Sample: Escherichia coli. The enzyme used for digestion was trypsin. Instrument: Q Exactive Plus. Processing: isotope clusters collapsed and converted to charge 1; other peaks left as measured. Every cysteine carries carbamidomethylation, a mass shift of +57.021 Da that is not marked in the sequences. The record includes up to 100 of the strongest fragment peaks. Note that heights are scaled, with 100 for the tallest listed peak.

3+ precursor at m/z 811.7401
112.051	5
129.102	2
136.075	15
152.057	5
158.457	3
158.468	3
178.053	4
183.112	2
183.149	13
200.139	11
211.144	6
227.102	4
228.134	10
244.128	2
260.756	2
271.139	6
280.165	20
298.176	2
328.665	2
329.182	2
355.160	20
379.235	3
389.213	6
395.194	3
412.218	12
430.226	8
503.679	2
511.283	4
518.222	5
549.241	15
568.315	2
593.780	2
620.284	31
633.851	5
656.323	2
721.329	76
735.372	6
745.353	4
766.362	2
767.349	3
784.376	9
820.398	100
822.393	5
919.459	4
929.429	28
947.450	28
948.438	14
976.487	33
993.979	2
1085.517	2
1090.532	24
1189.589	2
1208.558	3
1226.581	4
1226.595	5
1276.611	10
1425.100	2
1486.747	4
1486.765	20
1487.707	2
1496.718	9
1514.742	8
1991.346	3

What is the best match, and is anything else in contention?
QVTTPEQYPLSVNGVVTACNQK 0.99

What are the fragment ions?
y(7) at 820.40, y(6) at 721.33, y(9) at 976.49, y(5) at 620.28, b(8) at 947.45, b(8)-18 at 929.43, y(10) at 1090.53, int(PLS-18) at 280.17, int(PEQ) at 355.16, y(14) at 1486.77, Y immonium at 136.08, y(4) at 549.24, int(PL-28) at 183.15, b(4)-18 at 412.22, a(2) at 200.14, b(2) at 228.13, y(12) at 1276.61, b(14)-18 at 1496.72, b(7) at 784.38, b(4) at 430.23, b(14) at 1514.74, y(3) at 389.21, y(14)-17^2 at 735.37, int(PL) at 211.14, int(VNG) at 271.14, int(PEQY) at 518.22, b(11)-18 at 1226.60, int(PE) at 227.10, y(8) at 919.46, a(14) at 1486.75, int(PLSVN) at 511.28, b(7)-17 at 767.35, y(11) at 1189.59, b(6) at 656.32, b(7)-18 at 766.36, int(PLS) at 298.18, y(18)-17^2 at 993.98, b(3) at 329.18, y(1)-18 at 129.10

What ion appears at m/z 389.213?
It is y(3) at m/z 389.213: the last 3 residues (NQK), charge 1+.

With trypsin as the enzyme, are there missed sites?
Count: 0.

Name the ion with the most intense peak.
m/z 820.398 is identified as y(7), representing the last 7 residues (VTACNQK), charge 1+.